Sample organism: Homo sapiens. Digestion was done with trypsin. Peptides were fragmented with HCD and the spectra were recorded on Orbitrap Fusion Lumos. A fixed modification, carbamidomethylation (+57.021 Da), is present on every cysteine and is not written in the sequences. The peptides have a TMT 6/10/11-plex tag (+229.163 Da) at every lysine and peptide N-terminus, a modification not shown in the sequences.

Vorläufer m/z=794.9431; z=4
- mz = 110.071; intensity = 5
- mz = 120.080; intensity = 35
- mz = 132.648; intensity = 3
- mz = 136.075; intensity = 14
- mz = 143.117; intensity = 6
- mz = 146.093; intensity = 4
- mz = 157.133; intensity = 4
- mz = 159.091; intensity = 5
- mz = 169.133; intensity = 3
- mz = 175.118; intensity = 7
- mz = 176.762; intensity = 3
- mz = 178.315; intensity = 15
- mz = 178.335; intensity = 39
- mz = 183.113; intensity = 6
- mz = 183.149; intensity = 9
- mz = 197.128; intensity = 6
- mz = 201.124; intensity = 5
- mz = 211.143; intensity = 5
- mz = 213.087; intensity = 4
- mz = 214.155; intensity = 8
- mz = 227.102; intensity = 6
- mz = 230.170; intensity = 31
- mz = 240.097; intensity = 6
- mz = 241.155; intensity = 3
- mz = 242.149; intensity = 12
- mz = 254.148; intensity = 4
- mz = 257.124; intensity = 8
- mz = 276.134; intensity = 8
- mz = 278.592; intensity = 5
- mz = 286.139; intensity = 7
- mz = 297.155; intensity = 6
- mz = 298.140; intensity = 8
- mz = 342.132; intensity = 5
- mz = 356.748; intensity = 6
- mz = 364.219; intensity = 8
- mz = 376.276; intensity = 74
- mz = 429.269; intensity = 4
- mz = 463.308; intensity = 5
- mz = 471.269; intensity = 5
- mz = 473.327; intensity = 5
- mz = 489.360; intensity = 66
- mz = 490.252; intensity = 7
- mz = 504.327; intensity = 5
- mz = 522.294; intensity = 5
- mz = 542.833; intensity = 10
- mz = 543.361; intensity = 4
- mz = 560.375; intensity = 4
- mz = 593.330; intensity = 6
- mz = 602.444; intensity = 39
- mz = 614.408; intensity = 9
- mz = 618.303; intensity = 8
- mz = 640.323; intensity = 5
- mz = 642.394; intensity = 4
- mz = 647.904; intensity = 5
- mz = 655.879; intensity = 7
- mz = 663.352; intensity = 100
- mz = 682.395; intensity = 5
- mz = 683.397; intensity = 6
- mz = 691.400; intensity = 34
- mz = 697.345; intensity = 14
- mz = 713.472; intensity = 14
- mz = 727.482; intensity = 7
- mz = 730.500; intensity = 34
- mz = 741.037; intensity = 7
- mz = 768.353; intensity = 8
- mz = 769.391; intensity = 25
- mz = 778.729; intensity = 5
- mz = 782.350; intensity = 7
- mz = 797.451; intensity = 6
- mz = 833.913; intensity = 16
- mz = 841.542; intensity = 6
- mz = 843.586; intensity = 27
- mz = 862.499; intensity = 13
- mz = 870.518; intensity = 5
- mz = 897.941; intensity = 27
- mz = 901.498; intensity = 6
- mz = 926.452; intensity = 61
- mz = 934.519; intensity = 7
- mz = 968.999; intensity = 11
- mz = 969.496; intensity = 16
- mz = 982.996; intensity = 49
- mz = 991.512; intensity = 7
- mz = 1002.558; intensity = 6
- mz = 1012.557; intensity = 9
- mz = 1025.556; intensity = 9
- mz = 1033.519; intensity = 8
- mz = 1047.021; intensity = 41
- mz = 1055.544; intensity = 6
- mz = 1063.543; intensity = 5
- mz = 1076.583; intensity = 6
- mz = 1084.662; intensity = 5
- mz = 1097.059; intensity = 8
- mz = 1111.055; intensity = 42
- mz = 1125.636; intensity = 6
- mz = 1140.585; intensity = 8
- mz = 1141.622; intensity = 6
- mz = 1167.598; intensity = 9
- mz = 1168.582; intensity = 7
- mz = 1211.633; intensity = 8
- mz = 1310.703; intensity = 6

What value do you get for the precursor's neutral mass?
3175.743 Da, the result of (m/z minus 1.00728) times 4.

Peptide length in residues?
20 residues long.

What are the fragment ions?
376.276 -> y1 +K | 489.360 -> y2 +L | 602.444 -> y3 +L | 730.500 -> y4 +Q | 843.586 -> y5 +L | 490.252 -> b2 +ME | 663.352 -> b6++ | 769.391 -> b8++ +PD | 833.913 -> b9++ +E | 897.941 -> b10++ +Q | 926.452 -> b11++ +G | 982.996 -> b12++ +L | 1047.021 -> b13++ +Q | 1111.055 -> b14++ +Q | 1167.598 -> b15++ +I | 713.472 -> y4-NH3 | 213.087 -> internal PD | 214.155 -> internal LQ-CO | 242.149 -> internal LQ | 257.124 -> internal QQ | 342.132 -> internal PDE | 136.075 -> imm(Y) | 159.091 -> imm(W) | 230.170 -> intact tag

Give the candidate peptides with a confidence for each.
1. MEYEWKPDEQGLQQILQLLK, 0.99

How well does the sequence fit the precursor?
A theoretical m/z of 794.9463 puts the error at -4.0 ppm.

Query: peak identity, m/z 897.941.
m/z 897.941, ion b10++, the first 10 residues (MEYEWKPDEQ), charge 2+.

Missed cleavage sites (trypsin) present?
Missed cleavages: none.